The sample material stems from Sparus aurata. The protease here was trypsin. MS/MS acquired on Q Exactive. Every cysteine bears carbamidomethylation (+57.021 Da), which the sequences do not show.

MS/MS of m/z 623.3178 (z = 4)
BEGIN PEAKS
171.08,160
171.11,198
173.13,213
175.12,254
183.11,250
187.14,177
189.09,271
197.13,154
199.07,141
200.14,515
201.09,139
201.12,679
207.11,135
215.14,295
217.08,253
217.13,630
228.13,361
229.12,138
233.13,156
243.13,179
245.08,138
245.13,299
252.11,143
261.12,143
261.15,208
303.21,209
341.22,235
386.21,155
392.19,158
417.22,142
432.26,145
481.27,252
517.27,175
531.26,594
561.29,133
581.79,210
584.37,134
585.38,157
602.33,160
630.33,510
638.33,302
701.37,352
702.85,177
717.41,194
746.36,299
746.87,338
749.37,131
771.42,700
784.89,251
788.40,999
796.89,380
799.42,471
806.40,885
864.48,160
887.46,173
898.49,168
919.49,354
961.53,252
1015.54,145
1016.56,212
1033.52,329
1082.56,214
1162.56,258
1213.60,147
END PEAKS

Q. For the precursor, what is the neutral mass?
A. The value is 2489.242 Da, the product of (m/z − 1.00728) and 4.

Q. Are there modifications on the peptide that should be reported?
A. Negative.

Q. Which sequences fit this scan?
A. LKDEIAEVTSEIENLGSTEERK (confidence 99%)

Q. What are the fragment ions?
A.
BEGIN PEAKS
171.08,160 ?
171.11,198 ?
173.13,213 ?
175.12,254 ?
183.11,250 ?
187.14,177 ?
189.09,271 ?
197.13,154 ?
199.07,141 ?
200.14,515 ?
201.09,139 ?
201.12,679 ?
207.11,135 ?
215.14,295 ?
217.08,253 ?
217.13,630 ?
228.13,361 ?
229.12,138 ?
233.13,156 ?
243.13,179 ?
245.08,138 ?
245.13,299 ?
252.11,143 ?
261.12,143 ?
261.15,208 ?
303.21,209 y2
341.22,235 ?
386.21,155 ?
392.19,158 ?
417.22,142 ?
432.26,145 y3
481.27,252 ?
517.27,175 y9 2+
531.26,594 ?
561.29,133 ?
581.79,210 y10 2+
584.37,134 ?
585.38,157 ?
602.33,160 ?
630.33,510 ?
638.33,302 y11 2+
701.37,352 ?
702.85,177 y12 2+
717.41,194 ?
746.36,299 y13 2+
746.87,338 y13 2+ 13C
749.37,131 y6
771.42,700 a7
784.89,251 ?
788.40,999 ?
796.89,380 y14 2+
799.42,471 b7
806.40,885 y7
864.48,160 ?
887.46,173 ?
898.49,168 b8
919.49,354 y8
961.53,252 ?
1015.54,145 ?
1016.56,212 ?
1033.52,329 y9
1082.56,214 ?
1162.56,258 y10
1213.60,147 ?
END PEAKS

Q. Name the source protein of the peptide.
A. Cytohesin 1a (CYTH1, A0A671YRR8), residues 39 to 60.

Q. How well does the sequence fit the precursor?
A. Theoretical m/z = 623.3197, thus error = -3.0 ppm.